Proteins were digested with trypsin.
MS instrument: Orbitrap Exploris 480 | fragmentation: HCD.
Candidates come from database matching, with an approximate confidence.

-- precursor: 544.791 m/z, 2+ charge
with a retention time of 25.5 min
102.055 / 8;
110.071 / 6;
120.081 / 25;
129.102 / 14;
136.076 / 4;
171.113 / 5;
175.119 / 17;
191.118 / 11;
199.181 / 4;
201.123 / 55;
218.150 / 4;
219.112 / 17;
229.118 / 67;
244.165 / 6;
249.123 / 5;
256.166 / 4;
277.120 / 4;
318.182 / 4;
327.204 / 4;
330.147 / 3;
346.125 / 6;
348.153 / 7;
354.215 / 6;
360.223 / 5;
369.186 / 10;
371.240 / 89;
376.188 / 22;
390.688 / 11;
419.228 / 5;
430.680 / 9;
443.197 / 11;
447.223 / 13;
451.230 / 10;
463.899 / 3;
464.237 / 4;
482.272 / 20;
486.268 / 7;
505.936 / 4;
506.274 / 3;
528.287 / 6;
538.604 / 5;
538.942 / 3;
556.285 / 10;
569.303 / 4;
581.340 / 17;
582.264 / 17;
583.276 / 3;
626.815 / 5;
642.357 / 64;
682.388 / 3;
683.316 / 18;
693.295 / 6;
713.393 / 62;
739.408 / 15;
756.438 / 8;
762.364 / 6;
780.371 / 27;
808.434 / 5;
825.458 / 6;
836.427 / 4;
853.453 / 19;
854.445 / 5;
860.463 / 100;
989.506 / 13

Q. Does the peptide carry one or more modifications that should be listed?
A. Modifications to report: none.

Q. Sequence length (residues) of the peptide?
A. 10 residues.

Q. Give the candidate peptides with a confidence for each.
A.
1. VEFAVGDPVR - 99%

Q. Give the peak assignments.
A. 175.119 [y1], 371.240 [y3], 486.268 [y4], 642.357 [y6], 713.393 [y7], 860.463 [y8], 989.506 [y9], 229.118 [b2], 376.188 [b3], 447.223 [b4], 354.215 [y3-NH3], 528.287 [b5-H2O], 201.123 [a2], 419.228 [a4], 171.113 [AV internal], 191.118 [FA-CO internal], 219.112 [FA internal], 249.123 [EF-CO internal], 277.120 [EF internal], 318.182 [FAV internal], 330.147 [EFA-H2O internal], 348.153 [EFA internal], 102.055 [immonium E], 120.081 [immonium F]
Probable second peptide in the scan: RPDLVTGNPTMFER (3+), giving 369.186 [b3], 451.230 [y3], 482.272 [b4], 581.340 [b5], 682.388 [b6], 683.316 [y5], 739.408 [b7], 780.371 [y6], 853.453 [b8]